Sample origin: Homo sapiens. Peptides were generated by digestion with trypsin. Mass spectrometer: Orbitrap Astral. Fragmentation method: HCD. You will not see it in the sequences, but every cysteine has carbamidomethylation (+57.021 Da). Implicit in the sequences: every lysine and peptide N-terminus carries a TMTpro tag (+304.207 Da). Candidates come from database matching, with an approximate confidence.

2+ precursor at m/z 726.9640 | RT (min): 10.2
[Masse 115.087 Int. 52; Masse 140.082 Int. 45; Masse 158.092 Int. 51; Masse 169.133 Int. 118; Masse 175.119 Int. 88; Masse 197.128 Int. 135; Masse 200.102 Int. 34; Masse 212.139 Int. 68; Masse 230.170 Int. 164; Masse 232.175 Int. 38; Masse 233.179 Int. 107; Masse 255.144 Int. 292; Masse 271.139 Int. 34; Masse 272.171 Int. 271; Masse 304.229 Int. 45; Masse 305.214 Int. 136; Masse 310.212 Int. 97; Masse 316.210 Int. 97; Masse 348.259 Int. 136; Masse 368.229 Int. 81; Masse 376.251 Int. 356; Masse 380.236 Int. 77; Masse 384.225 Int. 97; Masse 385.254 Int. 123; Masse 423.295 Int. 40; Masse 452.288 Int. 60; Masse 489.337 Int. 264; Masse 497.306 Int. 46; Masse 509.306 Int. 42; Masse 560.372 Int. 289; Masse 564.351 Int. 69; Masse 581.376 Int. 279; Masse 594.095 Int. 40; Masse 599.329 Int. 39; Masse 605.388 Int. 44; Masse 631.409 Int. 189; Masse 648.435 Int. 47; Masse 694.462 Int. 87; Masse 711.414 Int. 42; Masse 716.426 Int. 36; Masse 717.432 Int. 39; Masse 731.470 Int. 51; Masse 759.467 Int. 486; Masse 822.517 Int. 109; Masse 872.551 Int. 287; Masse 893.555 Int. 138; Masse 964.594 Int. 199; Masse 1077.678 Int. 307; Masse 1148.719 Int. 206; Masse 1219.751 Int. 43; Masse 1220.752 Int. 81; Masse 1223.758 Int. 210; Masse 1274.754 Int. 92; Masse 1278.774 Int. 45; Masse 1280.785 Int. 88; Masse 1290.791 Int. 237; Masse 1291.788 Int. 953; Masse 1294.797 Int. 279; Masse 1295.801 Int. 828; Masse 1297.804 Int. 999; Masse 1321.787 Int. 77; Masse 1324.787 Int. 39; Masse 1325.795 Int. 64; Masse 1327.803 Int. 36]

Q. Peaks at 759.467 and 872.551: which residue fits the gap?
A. The residue matching the gap of 113.084 is leucine or isoleucine (L/I), residue mass 113.084.

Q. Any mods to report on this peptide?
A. Modifications to report: none.

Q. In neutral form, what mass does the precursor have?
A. 1451.913 Da, from (m/z − 1.00728) × 2.

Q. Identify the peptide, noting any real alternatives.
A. ALAAQLPVLPR [99%]

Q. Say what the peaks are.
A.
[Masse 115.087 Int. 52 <?>; Masse 140.082 Int. 45 <?>; Masse 158.092 Int. 51 <y1-NH3>; Masse 169.133 Int. 118 <internal PV-CO>; Masse 175.119 Int. 88 <y1>; Masse 197.128 Int. 135 <internal PV>; Masse 200.102 Int. 34 <internal AQ>; Masse 212.139 Int. 68 <?>; Masse 230.170 Int. 164 <?>; Masse 232.175 Int. 38 <?>; Masse 233.179 Int. 107 <?>; Masse 255.144 Int. 292 <y2-NH3>; Masse 271.139 Int. 34 <internal AAQ>; Masse 272.171 Int. 271 <y2>; Masse 304.229 Int. 45 <?>; Masse 305.214 Int. 136 <intact tag>; Masse 310.212 Int. 97 <internal LPV>; Masse 316.210 Int. 97 <?>; Masse 348.259 Int. 136 <a1>; Masse 368.229 Int. 81 <y3-NH3>; Masse 376.251 Int. 356 <b1>; Masse 380.236 Int. 77 <?>; Masse 384.225 Int. 97 <internal LAAQ>; Masse 385.254 Int. 123 <y3>; Masse 423.295 Int. 40 <internal LPVL>; Masse 452.288 Int. 60 <?>; Masse 489.337 Int. 264 <b2>; Masse 497.306 Int. 46 <?>; Masse 509.306 Int. 42 <?>; Masse 560.372 Int. 289 <b3>; Masse 564.351 Int. 69 <y5-NH3>; Masse 581.376 Int. 279 <y5>; Masse 594.095 Int. 40 <?>; Masse 599.329 Int. 39 <?>; Masse 605.388 Int. 44 <?>; Masse 631.409 Int. 189 <b4>; Masse 648.435 Int. 47 <?>; Masse 694.462 Int. 87 <y6>; Masse 711.414 Int. 42 <?>; Masse 716.426 Int. 36 <?>; Masse 717.432 Int. 39 <?>; Masse 731.470 Int. 51 <a5>; Masse 759.467 Int. 486 <b5>; Masse 822.517 Int. 109 <y7>; Masse 872.551 Int. 287 <b6>; Masse 893.555 Int. 138 <y8>; Masse 964.594 Int. 199 <y9>; Masse 1077.678 Int. 307 <y10>; Masse 1148.719 Int. 206 <?>; Masse 1219.751 Int. 43 <?>; Masse 1220.752 Int. 81 <?>; Masse 1223.758 Int. 210 <?>; Masse 1274.754 Int. 92 <?>; Masse 1278.774 Int. 45 <?>; Masse 1280.785 Int. 88 <?>; Masse 1290.791 Int. 237 <?>; Masse 1291.788 Int. 953 <?>; Masse 1294.797 Int. 279 <?>; Masse 1295.801 Int. 828 <?>; Masse 1297.804 Int. 999 <?>; Masse 1321.787 Int. 77 <?>; Masse 1324.787 Int. 39 <?>; Masse 1325.795 Int. 64 <?>; Masse 1327.803 Int. 36 <?>]

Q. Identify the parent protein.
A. Oxaloacetate tautomerase FAHD2A, mitochondrial (FAHD2A, Q96GK7), residues 83 to 93.

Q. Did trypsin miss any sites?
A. Zero missed sites.

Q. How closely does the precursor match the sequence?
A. With a calculated m/z of 726.9647, the error comes to -1.0 ppm.

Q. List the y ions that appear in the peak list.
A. y1, y2, y3, y5, y6, y7, y8, y9 and y10.